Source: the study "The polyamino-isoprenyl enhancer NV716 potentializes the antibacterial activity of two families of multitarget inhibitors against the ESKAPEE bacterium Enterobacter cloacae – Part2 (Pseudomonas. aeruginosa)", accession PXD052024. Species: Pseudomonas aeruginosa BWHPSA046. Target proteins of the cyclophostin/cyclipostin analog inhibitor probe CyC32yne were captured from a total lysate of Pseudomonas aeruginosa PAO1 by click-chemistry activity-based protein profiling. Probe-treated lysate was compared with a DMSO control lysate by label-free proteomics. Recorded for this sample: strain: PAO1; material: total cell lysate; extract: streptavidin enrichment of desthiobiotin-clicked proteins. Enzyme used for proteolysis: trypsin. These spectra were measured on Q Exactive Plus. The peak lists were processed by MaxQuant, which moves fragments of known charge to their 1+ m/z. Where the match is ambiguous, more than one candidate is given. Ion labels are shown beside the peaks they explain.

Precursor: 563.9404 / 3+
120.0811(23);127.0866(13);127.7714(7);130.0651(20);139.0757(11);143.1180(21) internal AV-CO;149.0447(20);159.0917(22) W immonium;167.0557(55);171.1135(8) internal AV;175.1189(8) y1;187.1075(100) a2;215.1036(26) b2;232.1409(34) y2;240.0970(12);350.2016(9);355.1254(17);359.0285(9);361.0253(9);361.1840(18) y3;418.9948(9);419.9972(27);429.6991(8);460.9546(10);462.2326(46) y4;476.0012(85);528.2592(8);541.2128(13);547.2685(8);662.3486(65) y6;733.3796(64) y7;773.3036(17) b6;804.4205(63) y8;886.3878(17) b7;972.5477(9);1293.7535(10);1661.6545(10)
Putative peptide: DVEQDWLAAVTTEGR (0.99)
Formula: C72H112N20O27
Monoisotopic mass: 1688.8006 Da
Protein match: DNA topoisomerase 4 subunit A (parC, Q9HUK1)
Position in protein: 645-659
Neutral mass: 1688.799 Da
Order not fixed by the main ion series: D1-V2, E3-W6, V10-T11